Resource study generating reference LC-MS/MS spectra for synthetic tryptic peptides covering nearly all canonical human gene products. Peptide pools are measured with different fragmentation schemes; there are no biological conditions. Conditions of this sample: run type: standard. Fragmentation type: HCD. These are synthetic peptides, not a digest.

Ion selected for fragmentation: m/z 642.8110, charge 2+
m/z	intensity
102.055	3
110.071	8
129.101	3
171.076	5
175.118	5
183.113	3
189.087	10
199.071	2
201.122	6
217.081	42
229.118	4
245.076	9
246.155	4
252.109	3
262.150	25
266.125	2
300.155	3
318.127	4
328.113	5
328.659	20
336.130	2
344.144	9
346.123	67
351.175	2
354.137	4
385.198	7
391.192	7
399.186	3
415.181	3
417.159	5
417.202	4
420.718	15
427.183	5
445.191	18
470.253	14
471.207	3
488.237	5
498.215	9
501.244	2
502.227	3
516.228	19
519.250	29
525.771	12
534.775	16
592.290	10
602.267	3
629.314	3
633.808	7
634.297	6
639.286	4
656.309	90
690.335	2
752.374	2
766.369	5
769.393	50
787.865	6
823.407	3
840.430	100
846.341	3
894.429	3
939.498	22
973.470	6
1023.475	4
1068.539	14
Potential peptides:
* TDEVAIHQESR (99%)
PTMs: none
Molecular formula: C52H85N17O21
Share of listed intensity explained: 92%
Bonds covered: 10 of 10
Fragment annotation:
m/z 175.118: y1
m/z 262.150: y2
m/z 391.192: y3
m/z 519.250: y4
m/z 656.309: y5
m/z 328.659: y5²⁺
m/z 769.393: y6
m/z 385.198: y6²⁺
m/z 840.430: y7
m/z 420.718: y7²⁺
m/z 939.498: y8
m/z 470.253: y8²⁺
m/z 1068.539: y9
m/z 534.775: y9²⁺
m/z 592.290: y10²⁺
m/z 217.081: b2
m/z 346.123: b3
m/z 445.191: b4
m/z 516.228: b5
m/z 629.314: b6
m/z 766.369: b7
m/z 894.429: b8
m/z 1023.475: b9
m/z 501.244: y4-H2O
m/z 502.227: y4-NH3
m/z 639.286: y5-NH3
m/z 823.407: y7-NH3
m/z 525.771: y9-H2O²⁺
m/z 199.071: b2-H2O
m/z 328.113: b3-H2O
m/z 427.183: b4-H2O
m/z 498.215: b5-H2O
m/z 189.087: a2
m/z 318.127: a3
m/z 488.237: a5
m/z 633.808: parent-H2O²⁺
m/z 634.297: parent-NH3²⁺
m/z 201.122: EV-CO internal
m/z 229.118: EV internal
m/z 245.076: DE internal
m/z 266.125: HQ internal
m/z 300.155: EVA internal
m/z 344.144: DEV internal
m/z 415.181: DEVA internal
m/z 102.055: imm. E
m/z 110.071: imm. H